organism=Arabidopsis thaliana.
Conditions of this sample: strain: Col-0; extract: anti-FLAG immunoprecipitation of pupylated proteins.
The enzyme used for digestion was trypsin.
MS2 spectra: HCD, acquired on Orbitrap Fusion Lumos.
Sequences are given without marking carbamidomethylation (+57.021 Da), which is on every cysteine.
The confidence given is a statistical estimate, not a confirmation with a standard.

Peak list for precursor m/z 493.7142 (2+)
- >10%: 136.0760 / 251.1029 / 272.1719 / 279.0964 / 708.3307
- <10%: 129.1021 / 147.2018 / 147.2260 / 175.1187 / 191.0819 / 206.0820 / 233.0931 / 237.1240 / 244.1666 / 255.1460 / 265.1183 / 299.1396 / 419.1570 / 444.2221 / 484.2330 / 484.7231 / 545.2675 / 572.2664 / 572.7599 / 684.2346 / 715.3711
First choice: DYYTGDPR (confidence 99%)
Monoisotopic mass: 985.4141 Da
Bond coverage: 5 of 7
Residues the ladder does not order: D1-Y2, G5-D6
Peak labels: 175.1187 -> y1; 272.1719 -> y2; 444.2221 -> y4; 545.2675 -> y5; 708.3307 -> y6; 279.0964 -> b2; 255.1460 -> y2-NH3; 251.1029 -> a2; 237.1240 -> YT-CO internal; 265.1183 -> YT internal; 136.0760 -> imm(Y)